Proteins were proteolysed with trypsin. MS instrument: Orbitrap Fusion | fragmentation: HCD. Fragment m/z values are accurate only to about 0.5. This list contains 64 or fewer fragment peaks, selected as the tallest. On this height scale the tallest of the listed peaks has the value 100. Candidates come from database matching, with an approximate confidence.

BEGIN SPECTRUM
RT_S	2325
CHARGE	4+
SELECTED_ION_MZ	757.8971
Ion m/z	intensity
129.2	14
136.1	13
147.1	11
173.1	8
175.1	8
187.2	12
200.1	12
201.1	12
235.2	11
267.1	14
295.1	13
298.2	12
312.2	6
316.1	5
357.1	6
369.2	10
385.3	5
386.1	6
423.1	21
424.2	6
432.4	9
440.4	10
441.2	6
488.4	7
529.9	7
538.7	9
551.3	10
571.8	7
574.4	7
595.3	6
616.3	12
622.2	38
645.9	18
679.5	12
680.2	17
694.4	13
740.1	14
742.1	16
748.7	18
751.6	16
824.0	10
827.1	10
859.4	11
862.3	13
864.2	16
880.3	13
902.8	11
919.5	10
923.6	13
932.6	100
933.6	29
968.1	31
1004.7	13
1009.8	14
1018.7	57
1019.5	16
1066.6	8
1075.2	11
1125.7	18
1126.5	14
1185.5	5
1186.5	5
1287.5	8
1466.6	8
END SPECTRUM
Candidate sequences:
  M[Oxidation]FQQEVTITAPNGLHTRPAAQFVKEAK (firm)
PTMs: oxidation on M1; Monoisotopic mass: 3027.5600 Da; Precursor mass error: -0.2 ppm; Share of listed intensity explained: 53%; Backbone bonds with an ion: 12 of 26; Measured neutral mass: 3027.559 Da
Peaks accounted for:
- 147.1: y1
- 574.4: y5
- 742.1: y13++
- 932.6: y17++
- 622.2: y17+++
- 968.1: y18++
- 645.9: y18+++
- 1018.7: y19++
- 679.5: y19+++
- 1075.2: y20++
- 1125.7: y21++
- 295.1: b2
- 423.1: b3
- 551.3: b4
- 680.2: b5
- 880.3: b7
- 129.2: y1-H2O
- 200.1: y2-H2O
- 923.6: y17-H2O++
- 862.3: b7-H2O
- 267.1: a2
- 827.1: y15++ or y23+++
- 424.2: b3 isotope